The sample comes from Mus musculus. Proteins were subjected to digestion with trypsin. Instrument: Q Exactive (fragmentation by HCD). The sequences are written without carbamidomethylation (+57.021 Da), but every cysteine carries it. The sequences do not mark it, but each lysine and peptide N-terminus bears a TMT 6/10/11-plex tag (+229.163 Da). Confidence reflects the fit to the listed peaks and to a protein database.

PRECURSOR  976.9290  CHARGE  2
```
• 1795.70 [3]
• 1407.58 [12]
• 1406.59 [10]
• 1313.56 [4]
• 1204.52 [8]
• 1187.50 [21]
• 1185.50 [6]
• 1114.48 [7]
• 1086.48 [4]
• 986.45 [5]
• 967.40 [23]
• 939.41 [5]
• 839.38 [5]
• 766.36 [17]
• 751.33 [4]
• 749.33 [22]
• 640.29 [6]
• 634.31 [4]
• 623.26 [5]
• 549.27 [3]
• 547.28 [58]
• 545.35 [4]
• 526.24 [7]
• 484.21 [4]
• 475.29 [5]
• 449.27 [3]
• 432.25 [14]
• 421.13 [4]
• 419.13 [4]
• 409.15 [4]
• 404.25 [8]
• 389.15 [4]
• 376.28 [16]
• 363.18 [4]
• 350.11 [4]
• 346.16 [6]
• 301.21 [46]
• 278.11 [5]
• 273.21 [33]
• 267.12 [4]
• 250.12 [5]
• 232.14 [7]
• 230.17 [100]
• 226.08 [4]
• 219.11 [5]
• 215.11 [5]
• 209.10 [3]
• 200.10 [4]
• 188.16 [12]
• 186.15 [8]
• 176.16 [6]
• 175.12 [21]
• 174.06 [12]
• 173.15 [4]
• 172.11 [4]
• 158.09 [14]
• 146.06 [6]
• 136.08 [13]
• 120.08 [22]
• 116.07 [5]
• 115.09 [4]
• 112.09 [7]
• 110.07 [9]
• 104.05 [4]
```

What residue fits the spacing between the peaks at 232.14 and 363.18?
Measured gap 131.04 versus residue mass 131.04: a match to methionine (M).

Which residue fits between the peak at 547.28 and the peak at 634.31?
A gap of 87.03 fits serine (S), residue mass 87.03.

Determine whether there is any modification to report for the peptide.
Yes. Reportable: dioxidation on W6.

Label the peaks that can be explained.
* 175.12 = y1 +R
* 232.14 = y2 +G
* 363.18 = y3 +M
* 526.24 = y4 +Y
* 640.29 = y5 +N
* 839.38 = y7 +AQ
* 986.45 = y8 +F
* 1204.52 = y9 +W[Dioxidation]
* 1406.59 = y11 +SD
* 301.21 = b1 +A
* 432.25 = b2 +M
* 547.28 = b3 +D
* 634.31 = b4 +S
* 749.33 = b5 +D
* 967.40 = b6 +W[Dioxidation]
* 1114.48 = b7 +F
* 1185.50 = b8 +A
* 1313.56 = b9 +Q
* 158.09 = y1-NH3
* 215.11 = y2-NH3
* 346.16 = y3-NH3
* 623.26 = y5-NH3
* 1187.50 = y9-NH3
* 273.21 = a1
* 404.25 = a2
* 939.41 = a6
* 1086.48 = a7
* 172.11 = internal AQ-CO
* 200.10 = internal AQ
* 219.11 = internal FA
* 250.12 = internal NY-CO
* 278.11 = internal NY
* 409.15 = internal NYM
* 421.13 = internal SDW[Dioxidation]
* 104.05 = imm M
* 112.09 = imm R-NH3
* 120.08 = imm F
* 136.08 = imm Y
* 230.17 = whole tag
* 1407.58 = y11 isotope

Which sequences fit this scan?
AMDSDW[Dioxidation]FAQNYMGR (0.90)

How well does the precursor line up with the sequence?
theoretical_mz=976.9271; error=+2.0 ppm.

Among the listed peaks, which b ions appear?
b1, b2, b3, b4, b5, b6, b7, b8 and b9.

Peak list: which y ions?
y1, y2, y3, y4, y5, y7, y8, y9 and y11.